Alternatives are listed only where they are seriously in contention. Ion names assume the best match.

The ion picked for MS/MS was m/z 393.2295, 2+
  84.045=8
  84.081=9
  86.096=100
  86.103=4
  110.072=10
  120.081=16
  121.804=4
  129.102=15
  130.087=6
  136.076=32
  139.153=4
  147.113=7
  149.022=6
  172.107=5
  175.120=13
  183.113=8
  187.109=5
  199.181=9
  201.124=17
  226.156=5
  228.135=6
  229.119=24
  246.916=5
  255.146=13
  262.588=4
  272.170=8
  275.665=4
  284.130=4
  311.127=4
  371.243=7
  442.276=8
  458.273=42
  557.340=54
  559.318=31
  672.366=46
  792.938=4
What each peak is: 175.120: y1, 272.170: y2, 371.243: y3, 458.273: y4, 557.340: y5, 672.366: y6, 229.119: b2, 255.146: y2-NH3, 201.124: a2, 187.109: int(VS), 86.096: immonium L/I
Best match: LDVSVPR
ID confidence: 99%
Modified residues: none
Chemical formula: C34H60N10O11
Monoisotopic mass: 784.4443 Da
Precursor error: +0.2 ppm
Intensity explained: 60%
From protein: Apolipoprotein B receptor (Apobr, Q8VBT6)
Observed mass: 784.444 Da

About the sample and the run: The sample was taken from Mus musculus. Digestion enzyme: trypsin. Peptides were fragmented with HCD and the spectra were recorded on Orbitrap Exploris 480.